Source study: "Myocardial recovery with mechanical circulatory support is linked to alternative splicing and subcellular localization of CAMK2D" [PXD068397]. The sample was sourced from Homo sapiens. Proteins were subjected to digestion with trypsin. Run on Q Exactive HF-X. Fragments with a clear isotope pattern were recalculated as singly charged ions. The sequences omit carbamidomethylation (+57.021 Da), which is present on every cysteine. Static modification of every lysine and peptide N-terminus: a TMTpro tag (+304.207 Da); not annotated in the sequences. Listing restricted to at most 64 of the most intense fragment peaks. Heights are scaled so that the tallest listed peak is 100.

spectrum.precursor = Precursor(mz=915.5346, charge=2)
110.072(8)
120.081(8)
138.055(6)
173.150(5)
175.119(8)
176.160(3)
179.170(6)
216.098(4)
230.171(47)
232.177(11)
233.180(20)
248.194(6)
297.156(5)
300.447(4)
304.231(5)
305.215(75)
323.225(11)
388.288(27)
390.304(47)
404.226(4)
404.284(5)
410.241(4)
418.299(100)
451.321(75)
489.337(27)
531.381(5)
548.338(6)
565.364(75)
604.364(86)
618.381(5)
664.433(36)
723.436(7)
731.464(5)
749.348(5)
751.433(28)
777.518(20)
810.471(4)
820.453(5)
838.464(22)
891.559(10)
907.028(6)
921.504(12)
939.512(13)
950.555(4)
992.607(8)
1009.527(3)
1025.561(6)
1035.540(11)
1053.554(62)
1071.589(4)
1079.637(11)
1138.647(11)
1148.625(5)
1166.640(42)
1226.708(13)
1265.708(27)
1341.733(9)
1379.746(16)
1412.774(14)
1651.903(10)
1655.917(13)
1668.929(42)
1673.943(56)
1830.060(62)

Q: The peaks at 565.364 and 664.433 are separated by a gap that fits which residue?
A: The interval measures 99.069 and matches valine (V), residue mass 99.068.

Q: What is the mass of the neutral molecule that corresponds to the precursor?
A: M = (m/z − 1.00728) × 2 = 1829.055 Da.

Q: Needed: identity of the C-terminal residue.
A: Residue: lysine (K).

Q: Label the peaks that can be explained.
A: 451.321 [y1 +K] | 565.364 [y2 +N] | 664.433 [y3 +V] | 777.518 [y4 +L] | 891.559 [y5 +N] | 992.607 [y6 +T] | 1079.637 [y7 +S] | 1226.708 [y8 +F] | 1341.733 [y9 +D] | 1412.774 [y10 +A] | 418.299 [b1 +I] | 489.337 [b2 +A] | 604.364 [b3 +D] | 751.433 [b4 +F] | 838.464 [b5 +S] | 939.512 [b6 +T] | 1053.554 [b7 +N] | 1166.640 [b8 +L] | 1265.708 [b9 +V] | 1379.746 [b10 +N] | 548.338 [y2-NH3] | 820.453 [b5-H2O] | 921.504 [b6-H2O] | 1035.540 [b7-H2O] | 1148.625 [b8-H2O] | 390.304 [a1] | 723.436 [a4] | 810.471 [a5] | 1025.561 [a7] | 1138.647 [a8] | 907.028 [precursor-NH3^2+] | 1830.060 [precursor] | 216.098 [int. TN] | 120.081 [Imm-F] | 305.215 [cleaved tag]

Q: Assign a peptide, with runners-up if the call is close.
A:
* IADFSTNLVNK	99%

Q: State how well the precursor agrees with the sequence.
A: Using the theoretical m/z of 915.5345, one obtains an error of +0.1 ppm.

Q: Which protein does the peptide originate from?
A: Titin (TTN, Q8WZ42), residues 22439 to 22449.

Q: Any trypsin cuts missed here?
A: Zero.

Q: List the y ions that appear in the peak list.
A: y1, y2, y3, y4, y5, y6, y7, y8, y9 and y10.